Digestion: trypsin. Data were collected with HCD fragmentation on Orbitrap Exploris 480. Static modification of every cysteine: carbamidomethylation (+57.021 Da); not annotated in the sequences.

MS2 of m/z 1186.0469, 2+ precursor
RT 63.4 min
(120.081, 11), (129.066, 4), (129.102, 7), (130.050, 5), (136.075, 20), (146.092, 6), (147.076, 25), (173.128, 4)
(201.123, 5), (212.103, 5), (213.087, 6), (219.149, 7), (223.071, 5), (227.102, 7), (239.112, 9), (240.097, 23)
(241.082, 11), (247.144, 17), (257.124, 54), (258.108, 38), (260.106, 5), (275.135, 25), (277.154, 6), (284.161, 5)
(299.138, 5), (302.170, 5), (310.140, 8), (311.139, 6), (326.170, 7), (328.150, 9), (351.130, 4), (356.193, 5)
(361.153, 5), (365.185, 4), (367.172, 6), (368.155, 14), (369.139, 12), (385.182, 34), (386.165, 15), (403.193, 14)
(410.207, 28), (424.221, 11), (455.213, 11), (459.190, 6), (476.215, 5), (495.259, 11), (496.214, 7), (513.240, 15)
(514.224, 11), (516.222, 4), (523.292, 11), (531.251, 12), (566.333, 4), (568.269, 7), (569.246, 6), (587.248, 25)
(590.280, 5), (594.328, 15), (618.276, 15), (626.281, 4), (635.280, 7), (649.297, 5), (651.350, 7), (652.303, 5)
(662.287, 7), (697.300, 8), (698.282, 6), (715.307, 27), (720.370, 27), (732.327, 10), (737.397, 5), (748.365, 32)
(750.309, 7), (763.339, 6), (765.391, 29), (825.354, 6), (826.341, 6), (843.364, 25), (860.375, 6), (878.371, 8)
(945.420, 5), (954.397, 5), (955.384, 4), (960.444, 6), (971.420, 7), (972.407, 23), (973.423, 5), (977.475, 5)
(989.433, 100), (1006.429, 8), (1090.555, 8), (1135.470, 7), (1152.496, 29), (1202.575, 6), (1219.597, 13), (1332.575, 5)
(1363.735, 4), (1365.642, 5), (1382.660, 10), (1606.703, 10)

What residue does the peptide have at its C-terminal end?
Q, glutamine.

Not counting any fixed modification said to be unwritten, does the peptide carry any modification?
None.

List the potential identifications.
VFYLAGNPDIEYPETMQQQQ
Estimated confidence: 0.99

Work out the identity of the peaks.
120.08 imm F, 129.07 y1-H2O+, 130.05 y1-NH3+, 136.08 imm Y, 147.08 y1+, 212.10 int NP, 213.09 int PD, 219.15 a2+, 227.10 int PE, 247.14 b2+, 257.12 y2-H2O+, 258.11 y2-NH3+, 260.11 int MQ, 275.14 y2+, 277.15 int YL, 310.14 int PET-H2O, 311.14 int FY, 326.17 int PDI, 328.15 int PET, 356.19 int LAGN, 361.15 int TMQ, 385.18 y3-H2O+, 386.17 y3-NH3+, 403.19 y3+, 410.21 b3+, 424.22 int FYL, 455.21 int PDIE, 459.19 int PETM, 495.26 int FYLA, 513.24 y4-H2O+, 514.22 y4-NH3+, 516.22 int MQQQ, 523.29 b4+, 531.25 y4+, 566.33 a5+, 587.25 int PETMQ, 594.33 b5+, 618.28 int PDIEY, 651.35 b6+, 662.29 y5+, 715.31 int PETMQQ, 737.40 a7+, 748.37 b7-NH3+, 763.34 y6+, 765.39 b7+, 960.44 b9-NH3+, 971.42 y8-H2O+, 972.41 y8-NH3+, 977.48 b9+, 989.43 y8+, 1090.56 b10+, 1135.47 y9-NH3+, 1152.50 y9+, 1202.58 b11-NH3+, 1219.60 b11+, 1365.64 b12-NH3+, 1382.66 b12+, 1606.70 y13+